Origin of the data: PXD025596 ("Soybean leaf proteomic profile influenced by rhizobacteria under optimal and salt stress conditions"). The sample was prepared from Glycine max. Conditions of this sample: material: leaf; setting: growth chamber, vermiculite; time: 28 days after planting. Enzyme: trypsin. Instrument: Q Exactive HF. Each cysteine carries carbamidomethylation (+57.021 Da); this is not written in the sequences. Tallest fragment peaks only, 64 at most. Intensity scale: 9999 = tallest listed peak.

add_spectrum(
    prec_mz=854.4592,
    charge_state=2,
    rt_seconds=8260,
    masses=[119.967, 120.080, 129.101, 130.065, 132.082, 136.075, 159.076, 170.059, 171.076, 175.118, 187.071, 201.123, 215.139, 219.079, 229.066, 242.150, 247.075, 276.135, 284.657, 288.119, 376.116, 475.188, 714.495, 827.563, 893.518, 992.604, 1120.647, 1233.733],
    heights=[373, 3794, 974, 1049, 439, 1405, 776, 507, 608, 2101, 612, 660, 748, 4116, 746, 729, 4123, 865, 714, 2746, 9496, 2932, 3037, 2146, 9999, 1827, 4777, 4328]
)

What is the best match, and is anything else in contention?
{"DMEVIQVPTFLFIR": "confident, 99%"}

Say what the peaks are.
175.118 → y1 +R
893.518 → y7
992.604 → y8 +V
1120.647 → y9 +Q
1233.733 → y10 +I
247.075 → b2 +DM
376.116 → b3 +E
475.188 → b4 +V
229.066 → b2-H2O
219.079 → a2
242.150 → int. IQ
120.080 → imm(F)

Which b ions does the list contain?
b2, b3 and b4.